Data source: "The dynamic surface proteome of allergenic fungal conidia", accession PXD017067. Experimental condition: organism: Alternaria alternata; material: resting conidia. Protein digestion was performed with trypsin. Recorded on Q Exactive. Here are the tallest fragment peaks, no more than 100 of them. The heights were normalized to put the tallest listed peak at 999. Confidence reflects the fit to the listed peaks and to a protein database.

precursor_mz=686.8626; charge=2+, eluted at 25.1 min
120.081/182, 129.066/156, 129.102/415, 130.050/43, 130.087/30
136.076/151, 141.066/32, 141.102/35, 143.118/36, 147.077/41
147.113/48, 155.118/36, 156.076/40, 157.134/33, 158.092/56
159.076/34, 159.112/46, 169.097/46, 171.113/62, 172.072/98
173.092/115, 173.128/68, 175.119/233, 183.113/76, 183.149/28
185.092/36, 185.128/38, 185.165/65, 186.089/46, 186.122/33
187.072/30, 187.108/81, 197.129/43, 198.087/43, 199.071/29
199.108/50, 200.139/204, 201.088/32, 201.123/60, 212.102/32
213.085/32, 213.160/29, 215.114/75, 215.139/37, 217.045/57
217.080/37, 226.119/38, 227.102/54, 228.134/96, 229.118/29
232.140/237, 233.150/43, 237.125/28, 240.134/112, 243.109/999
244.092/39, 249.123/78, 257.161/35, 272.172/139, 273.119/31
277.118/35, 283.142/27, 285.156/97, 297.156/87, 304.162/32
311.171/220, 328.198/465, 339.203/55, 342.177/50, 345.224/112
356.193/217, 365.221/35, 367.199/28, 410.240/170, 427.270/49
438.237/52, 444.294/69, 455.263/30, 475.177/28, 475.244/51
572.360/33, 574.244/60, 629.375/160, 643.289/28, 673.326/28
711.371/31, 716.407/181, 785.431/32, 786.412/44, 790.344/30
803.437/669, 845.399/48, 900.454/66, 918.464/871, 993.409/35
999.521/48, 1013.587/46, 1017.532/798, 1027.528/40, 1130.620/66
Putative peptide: AGNIVDSSGQVIGR
Est. probability: 99%
Calculated monoisotopic mass: 1371.7106 Da
Matched intensity: 62%
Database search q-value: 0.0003
Precursor neutral mass: 1371.711 Da
Stretches of unproven order: A1-G2, G9-Q10
Interpreted peaks: 243.109 -> b3, 918.464 -> y9, 1017.532 -> y10, 803.437 -> y8, 328.198 -> y3-17, 232.140 -> y2, 175.119 -> y1, 356.193 -> b4, 200.139 -> internal-NI-28, 716.407 -> y7, 629.375 -> y6, 129.066 -> b2, 345.224 -> y3, 172.072 -> internal-GN, 285.156 -> internal-GNI, 228.134 -> internal-NI, 215.114 -> a3, 444.294 -> y4, 900.454 -> y9-18, 1130.620 -> y11, 185.165 -> internal-IV-28, 171.113 -> internal-IG, 158.092 -> y1-17, 438.237 -> b5-17, 427.270 -> y4-17, 999.521 -> y10-18, 186.089 -> internal-GQ, 786.412 -> y8-17, 143.118 -> internal-IG-28, 785.431 -> y8-18, 273.119 -> internal-SGQ, 455.263 -> b5, 213.160 -> internal-IV